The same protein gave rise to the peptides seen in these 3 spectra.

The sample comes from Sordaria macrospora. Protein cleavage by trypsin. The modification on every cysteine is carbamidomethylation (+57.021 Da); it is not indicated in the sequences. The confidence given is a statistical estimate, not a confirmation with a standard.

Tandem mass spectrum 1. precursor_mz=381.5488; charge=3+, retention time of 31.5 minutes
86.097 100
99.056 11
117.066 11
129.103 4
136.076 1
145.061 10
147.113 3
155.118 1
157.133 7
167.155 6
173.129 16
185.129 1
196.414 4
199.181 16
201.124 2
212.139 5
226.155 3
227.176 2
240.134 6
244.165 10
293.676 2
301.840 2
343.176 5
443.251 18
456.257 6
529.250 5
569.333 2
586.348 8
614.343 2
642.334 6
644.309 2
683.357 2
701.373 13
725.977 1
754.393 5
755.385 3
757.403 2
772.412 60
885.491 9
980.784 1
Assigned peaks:
mz,ion
147.113,y_1 +K
244.165,y_2 +P
586.348,y_4 +RW
293.676,y_4++
701.373,y_5 +D
772.412,y_6 +A
885.491,y_7 +I
443.251,y_7++
145.061,b_2 +GS
129.103,y_1-H2O
226.155,y_2-H2O
683.357,y_5-H2O
754.393,y_6-H2O
755.385,y_6-NH3
240.134,b_3-H2O
117.066,a_2
157.133,IA-CO internal
173.129,SI-CO internal
185.129,IA internal
199.181,II-CO internal
201.124,SI internal
227.176,II internal
343.176,ADR internal
456.257,IADR internal
529.250,ADRW internal
86.097,L/I immonium
Hits: {"GSIIADRWPK": "confident, 99%"}

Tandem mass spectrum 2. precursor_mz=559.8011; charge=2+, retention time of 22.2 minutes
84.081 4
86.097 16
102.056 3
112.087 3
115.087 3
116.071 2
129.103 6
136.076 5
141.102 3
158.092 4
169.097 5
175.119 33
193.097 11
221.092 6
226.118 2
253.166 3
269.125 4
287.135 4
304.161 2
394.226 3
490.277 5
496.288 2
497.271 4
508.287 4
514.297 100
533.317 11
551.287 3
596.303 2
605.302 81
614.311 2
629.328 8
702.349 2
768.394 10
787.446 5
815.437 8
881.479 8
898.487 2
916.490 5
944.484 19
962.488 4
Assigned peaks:
mz,ion
175.119,y_1 +R
304.161,y_2 +E
514.297,y_4 +PI
629.328,y_5 +D
221.092,b_2 +GY
490.277,b_4 +IR
605.302,b_5 +D
815.437,b_7 +PI
944.484,b_8 +E
158.092,y_1-NH3
287.135,y_2-NH3
496.288,y_4-H2O
497.271,y_4-NH3
768.394,y_6-NH3
881.479,y_7-NH3
193.097,a_2
787.446,a_7
916.490,a_8
551.287,precursor-NH3++
86.097,L/I immonium
102.056,E immonium
112.087,R-NH3 immonium
136.076,Y immonium
Hits: {"GYIRDPIER": "confident, 99%"}

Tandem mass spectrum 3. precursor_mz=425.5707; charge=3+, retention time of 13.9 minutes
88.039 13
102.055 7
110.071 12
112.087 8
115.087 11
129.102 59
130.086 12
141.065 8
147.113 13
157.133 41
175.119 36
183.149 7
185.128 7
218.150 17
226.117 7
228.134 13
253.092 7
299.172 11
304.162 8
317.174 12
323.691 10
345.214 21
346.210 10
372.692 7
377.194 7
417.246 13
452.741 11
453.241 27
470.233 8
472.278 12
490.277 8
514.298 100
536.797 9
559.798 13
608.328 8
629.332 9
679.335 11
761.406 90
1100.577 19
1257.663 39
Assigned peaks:
mz,ion
175.119,y_1 +R
304.162,y_2 +E
417.246,y_3 +I
514.298,y_4 +P
629.332,y_5 +D
559.798,y_9++
377.194,b_3 +RGY
490.277,b_4 +I
323.691,b_5++ +R
761.406,b_6 +D
1100.577,b_9 +PIE
372.692,b_6-NH3++
88.039,D immonium
102.055,E immonium
112.087,R-NH3 immonium
Hits: {"RGYIRDPIER": "confident, 99%"}

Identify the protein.
Exoribonuclease phosphorolytic domain-containing protein (SMACR_03807, A0A8S9A7A2).

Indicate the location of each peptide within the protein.
RGYIRDPIER (111-120), GYIRDPIER (112-120), GSIIADRWPK (132-141).

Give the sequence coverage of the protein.
Coverage: 20 of 286 residues, 7%.